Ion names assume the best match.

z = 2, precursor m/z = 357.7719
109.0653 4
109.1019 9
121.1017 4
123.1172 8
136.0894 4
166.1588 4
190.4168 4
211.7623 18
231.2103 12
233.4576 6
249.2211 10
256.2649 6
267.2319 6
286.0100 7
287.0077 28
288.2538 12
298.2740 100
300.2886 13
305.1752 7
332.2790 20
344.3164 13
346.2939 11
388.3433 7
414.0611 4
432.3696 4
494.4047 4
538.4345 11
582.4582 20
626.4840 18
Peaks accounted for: none made
Proposed peptide: no peptide assigned

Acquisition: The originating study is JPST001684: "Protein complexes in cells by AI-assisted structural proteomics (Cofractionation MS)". The sample is from Bacillus subtilis subsp. subtilis str. 168. Recorded for this sample: strain: 168. Digestion enzyme: trypsin. These spectra were measured on Q Exactive.